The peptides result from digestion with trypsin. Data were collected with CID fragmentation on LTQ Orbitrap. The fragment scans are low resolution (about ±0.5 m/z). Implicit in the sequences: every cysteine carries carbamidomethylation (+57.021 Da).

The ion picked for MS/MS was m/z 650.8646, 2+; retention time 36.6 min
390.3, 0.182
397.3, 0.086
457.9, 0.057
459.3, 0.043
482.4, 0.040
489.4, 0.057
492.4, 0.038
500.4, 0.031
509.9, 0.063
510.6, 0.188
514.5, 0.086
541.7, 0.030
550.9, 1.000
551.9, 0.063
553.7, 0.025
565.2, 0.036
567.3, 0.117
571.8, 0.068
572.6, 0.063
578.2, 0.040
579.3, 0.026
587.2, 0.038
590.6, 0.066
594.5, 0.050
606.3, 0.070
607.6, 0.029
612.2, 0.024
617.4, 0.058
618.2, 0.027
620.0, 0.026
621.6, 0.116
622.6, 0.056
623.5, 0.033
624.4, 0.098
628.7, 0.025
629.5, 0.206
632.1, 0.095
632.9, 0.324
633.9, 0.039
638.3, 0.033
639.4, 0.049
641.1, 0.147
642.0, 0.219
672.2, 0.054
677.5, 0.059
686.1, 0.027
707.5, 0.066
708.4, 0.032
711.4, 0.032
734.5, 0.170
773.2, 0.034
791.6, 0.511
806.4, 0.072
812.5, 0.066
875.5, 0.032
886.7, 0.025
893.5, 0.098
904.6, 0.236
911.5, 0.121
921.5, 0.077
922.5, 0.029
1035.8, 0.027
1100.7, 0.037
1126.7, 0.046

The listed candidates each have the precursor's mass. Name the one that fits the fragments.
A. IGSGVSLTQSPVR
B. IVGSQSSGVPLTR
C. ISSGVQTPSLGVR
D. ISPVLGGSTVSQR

D
b and y ions matched to peaks: 3 for A, 4 for B, 6 for C and 18 for D.

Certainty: confident
Peak annotations:
390.3 y3
397.3 b4
482.4 a5
489.4 y4
492.4 b5-H2O
510.6 b5
550.9 y11^2+
567.3 b6
590.6 y5
624.4 b7
642.0 precursor-H2O^2+
677.5 y6
711.4 b8
734.5 y7
791.6 y8
812.5 b9
893.5 b10-H2O
904.6 y9
911.5 b10
1100.7 y11
1126.7 b12